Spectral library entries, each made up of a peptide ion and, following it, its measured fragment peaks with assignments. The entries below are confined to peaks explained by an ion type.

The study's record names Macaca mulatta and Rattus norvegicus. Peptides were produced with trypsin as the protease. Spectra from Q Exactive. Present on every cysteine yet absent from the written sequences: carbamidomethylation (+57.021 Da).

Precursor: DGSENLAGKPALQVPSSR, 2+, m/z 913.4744
- 175.12 = 8 y1
- 228.13 = 3 internal NL
- 242.08 = 3 b3-H2O
- 331.12 = 2 internal SEN
- 446.23 = 30 y4
- 485.16 = 3 b5-H2O
- 486.15 = 6 b5-NH3
- 503.17 = 6 b5
- 509.31 = 2 internal PALQV
- 545.30 = 11 y5
- 598.25 = 3 b6-H2O
- 599.23 = 8 b6-NH3
- 616.26 = 16 b6
- 670.27 = 3 b7-NH3
- 673.36 = 7 y6
- 687.30 = 4 b7
- 786.44 = 6 y7
- 855.96 = 2 y17^2
- 856.46 = 3 y17^2 M+1
- 954.54 = 100 y9
- 1082.63 = 7 y10
- 1139.65 = 35 y11
- 1210.69 = 31 y12
- 1323.78 = 4 y13
- 1380.71 = 3 b14
Assignment confidence: 99%

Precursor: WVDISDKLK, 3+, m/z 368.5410
- 84.08 = 44 imm(K-NH3)
- 86.10 = 100 imm(L/I)
- 88.04 = 5 imm(D)
- 129.10 = 52 y1-H2O
- 130.09 = 15 y1-NH3
- 147.11 = 17 y1
- 159.09 = 49 imm(W)
- 242.19 = 4 y2-H2O
- 258.16 = 6 a2
- 260.20 = 11 y2
- 295.68 = 6 y5^2
- 313.15 = 4 internal SDK-H2O
- 331.16 = 6 internal SDK
- 388.29 = 11 y3
- 401.18 = 7 b3
- 503.32 = 11 y4
- 590.35 = 32 y5
- 703.43 = 11 y6
- 818.46 = 12 y7
Assignment confidence: 99%

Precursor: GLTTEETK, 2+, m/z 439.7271
- 74.06 = 29 imm(T)
- 84.04 = 32 imm(E-H2O)
- 84.08 = 74 imm(K-NH3)
- 86.10 = 97 imm(L/I)
- 102.06 = 17 imm(E)
- 129.10 = 76 y1-H2O
- 130.09 = 24 y1-NH3
- 143.12 = 100 a2
- 147.11 = 30 y1
- 171.11 = 21 b2
- 244.17 = 9 a3
- 248.16 = 24 y2
- 332.14 = 6 internal TTE
- 359.19 = 9 y3-H2O
- 377.20 = 6 y3
- 430.72 = 11 precursor-H2O^2
- 488.23 = 5 y4-H2O
- 607.29 = 15 y5
- 708.34 = 28 y6
Assignment confidence: 99%